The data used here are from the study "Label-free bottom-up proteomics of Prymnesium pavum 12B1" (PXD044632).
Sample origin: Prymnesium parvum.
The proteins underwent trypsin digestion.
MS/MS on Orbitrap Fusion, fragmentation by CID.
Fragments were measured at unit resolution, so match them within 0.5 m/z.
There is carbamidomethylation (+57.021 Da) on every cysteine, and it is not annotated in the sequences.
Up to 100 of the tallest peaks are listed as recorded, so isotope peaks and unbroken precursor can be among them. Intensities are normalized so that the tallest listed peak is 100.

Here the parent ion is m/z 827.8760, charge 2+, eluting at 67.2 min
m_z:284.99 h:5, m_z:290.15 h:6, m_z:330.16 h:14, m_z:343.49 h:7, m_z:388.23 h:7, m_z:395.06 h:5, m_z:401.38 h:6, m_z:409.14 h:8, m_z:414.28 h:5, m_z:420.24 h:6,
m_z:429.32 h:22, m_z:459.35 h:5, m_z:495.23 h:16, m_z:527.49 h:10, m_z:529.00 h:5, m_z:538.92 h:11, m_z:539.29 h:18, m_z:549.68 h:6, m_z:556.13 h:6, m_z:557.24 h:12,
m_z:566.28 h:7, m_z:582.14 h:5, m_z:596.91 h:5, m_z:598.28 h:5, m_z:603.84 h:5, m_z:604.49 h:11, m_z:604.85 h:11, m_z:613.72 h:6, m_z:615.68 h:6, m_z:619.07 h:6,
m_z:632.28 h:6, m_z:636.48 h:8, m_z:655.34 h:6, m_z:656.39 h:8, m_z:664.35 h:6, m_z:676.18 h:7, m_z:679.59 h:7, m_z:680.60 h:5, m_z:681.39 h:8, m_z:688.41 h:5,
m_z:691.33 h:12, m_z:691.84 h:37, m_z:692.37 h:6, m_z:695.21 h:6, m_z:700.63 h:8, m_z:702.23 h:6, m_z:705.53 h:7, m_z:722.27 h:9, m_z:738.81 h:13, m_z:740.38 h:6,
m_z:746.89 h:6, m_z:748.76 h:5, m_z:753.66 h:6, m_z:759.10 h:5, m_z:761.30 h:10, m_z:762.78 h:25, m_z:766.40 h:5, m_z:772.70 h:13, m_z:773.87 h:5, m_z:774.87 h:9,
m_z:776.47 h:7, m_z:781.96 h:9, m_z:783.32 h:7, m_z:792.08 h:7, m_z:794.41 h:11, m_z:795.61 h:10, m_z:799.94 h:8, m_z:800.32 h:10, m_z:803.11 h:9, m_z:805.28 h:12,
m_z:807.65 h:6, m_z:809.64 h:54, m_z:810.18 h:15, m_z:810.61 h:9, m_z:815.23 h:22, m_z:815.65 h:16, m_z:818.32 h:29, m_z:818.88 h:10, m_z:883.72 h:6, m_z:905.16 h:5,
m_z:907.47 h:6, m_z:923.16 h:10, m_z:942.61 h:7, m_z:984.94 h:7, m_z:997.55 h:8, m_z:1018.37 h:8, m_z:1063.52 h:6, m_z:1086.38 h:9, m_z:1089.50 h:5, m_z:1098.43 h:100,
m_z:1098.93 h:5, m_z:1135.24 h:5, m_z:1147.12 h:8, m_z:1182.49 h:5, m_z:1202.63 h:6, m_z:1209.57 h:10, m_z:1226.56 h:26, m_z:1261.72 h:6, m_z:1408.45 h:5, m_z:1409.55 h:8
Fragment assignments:
m/z 1098.43: y(9)
m/z 1226.56: y(10)
m/z 429.32: b(4)
m/z 539.29: b(5)-H2O
m/z 495.23: y(4)
m/z 330.16: b(3)
m/z 557.24: b(5)
m/z 1209.57: y(10)-NH3
m/z 818.88: precursor-H2O^2
m/z 636.48: b(6)-H2O
m/z 566.28: y(5)
m/z 613.72: y(10)^2
m/z 290.15: y(2)-NH3
m/z 1261.72: b(11)
m/z 1089.50: b(9)
Peptide: SELVQPQCFATSCK (near certain, 99%)
Intensity explained: 26%
Bond coverage: 6 of 13
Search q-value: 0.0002
Protein match: VDE lipocalin domain-containing protein (AB1Y20_011938, A0AB34IM11)
Protein positions: 80-93
Protein's organism: Prymnesium parvum
Precursor neutral mass: 1653.737 Da
Stretches of unproven order: S1-L3, P6-F9, S12-K14